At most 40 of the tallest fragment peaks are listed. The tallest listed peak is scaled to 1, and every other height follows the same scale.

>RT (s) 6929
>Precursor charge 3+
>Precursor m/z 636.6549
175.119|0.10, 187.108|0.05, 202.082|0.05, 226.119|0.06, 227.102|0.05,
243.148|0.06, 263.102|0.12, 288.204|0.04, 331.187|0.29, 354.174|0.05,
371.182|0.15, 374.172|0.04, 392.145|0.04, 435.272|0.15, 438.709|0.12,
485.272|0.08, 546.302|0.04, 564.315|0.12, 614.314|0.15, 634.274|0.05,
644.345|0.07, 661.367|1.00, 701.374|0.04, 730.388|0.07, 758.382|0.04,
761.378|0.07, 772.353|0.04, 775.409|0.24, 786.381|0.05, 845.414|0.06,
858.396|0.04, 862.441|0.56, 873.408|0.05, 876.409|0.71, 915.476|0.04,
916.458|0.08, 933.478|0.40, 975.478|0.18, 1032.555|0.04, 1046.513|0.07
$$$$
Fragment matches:
m/z 175.119: y1 +R
m/z 288.204: y2 +L
m/z 435.272: y3 +F
m/z 564.315: y4 +E
m/z 661.367: y5 +P
m/z 331.187: y5^2
m/z 775.409: y6 +N
m/z 862.441: y7 +S
m/z 933.478: y8 +A
m/z 1032.555: y9 +V
m/z 243.148: b2 +NK
m/z 485.272: b4 +EL
m/z 614.314: b5 +E
m/z 761.378: b6 +F
m/z 876.409: b7 +D
m/z 438.709: b7^2
m/z 975.478: b8 +V
m/z 1046.513: b9 +A
m/z 546.302: y4-H2O
m/z 644.345: y5-NH3
m/z 758.382: y6-NH3
m/z 845.414: y7-NH3
m/z 915.476: y8-H2O
m/z 916.458: y8-NH3
m/z 226.119: b2-NH3
m/z 354.174: b3-H2O
m/z 858.396: b7-H2O
m/z 202.082: internal-SN
m/z 227.102: internal-PE
m/z 263.102: internal-FD
m/z 374.172: internal-PEF
m/z 392.145: internal-EFD
Hits:
- NKELEFDVASNPEFLR, confident, 99%
Modified residues: none
Chemical formula: C85H130N22O28
Calculated mass: 1906.9425 Da
Precursor error: +0.2 ppm
Matched intensity: 91%
Bond coverage: 13 of 15
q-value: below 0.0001
Organism: Aquifex aeolicus

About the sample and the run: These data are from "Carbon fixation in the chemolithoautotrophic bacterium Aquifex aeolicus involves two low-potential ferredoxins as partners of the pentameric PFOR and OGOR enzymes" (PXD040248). The sample under study is from Aquifex aeolicus. Experimental condition: strain: VF5; material: cells; medium: SME mineral medium with H2/CO2 and thiosulfate; time: late exponential phase; extract: soluble fraction. Proteins were proteolysed with trypsin. Measured on Q Exactive (HCD).